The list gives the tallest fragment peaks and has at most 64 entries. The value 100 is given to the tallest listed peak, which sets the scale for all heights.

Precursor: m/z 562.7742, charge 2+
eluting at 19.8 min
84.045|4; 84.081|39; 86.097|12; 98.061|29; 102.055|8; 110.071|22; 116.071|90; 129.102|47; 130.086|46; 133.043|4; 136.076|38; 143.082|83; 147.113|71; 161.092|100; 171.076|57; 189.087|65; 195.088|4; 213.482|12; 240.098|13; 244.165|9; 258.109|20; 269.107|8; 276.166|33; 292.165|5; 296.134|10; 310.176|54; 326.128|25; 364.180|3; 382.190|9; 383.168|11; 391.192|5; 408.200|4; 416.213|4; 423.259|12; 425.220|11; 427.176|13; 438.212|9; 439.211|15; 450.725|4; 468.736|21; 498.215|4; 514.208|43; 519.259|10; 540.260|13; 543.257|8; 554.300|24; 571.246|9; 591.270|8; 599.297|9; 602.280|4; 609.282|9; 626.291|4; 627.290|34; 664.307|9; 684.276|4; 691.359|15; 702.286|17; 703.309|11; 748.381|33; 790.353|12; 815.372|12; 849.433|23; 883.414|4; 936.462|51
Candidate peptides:
#1 STSTGHMIYK	secure
Modifications: none; Elemental formula: C48H77N13O16S; Monoisotopic mass: 1123.5332 Da; Precursor mass error: +0.6 ppm; Explained intensity: 66%; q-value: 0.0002; Precursor neutral mass: 1123.534 Da
Fragment annotation: a2 at 161.092, y1 at 147.113, b2 at 189.087, b2-18 at 171.076, y2 at 310.176, y8 at 936.462, y1-18 at 129.102, y1-17 at 130.086, immonium K-17 at 84.081, immonium Y at 136.076, y6 at 748.381, internal GHM at 326.128, y4 at 554.300, y7 at 849.433, immonium H at 110.071, y8^2+ at 468.736, b3-18 at 258.109, b7 at 702.286, y5 at 691.359, internal GHMI at 439.211, internal TGHM at 427.176, immonium L/I at 86.097, b8 at 815.372, y3 at 423.259, y7^2+ at 425.220, internal STGH at 383.168, y9^2+ at 519.259, internal TGH at 296.134, internal HMI at 382.190, b6 at 571.246, internal HM at 269.107, y2-18 at 292.165, internal GH at 195.088, b7-18 at 684.276, y7-18^2+ at 416.213

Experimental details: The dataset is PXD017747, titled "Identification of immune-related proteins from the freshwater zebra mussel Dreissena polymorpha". Sample from Dreissena polymorpha. The enzyme used for digestion was trypsin. Acquired on Q Exactive HF.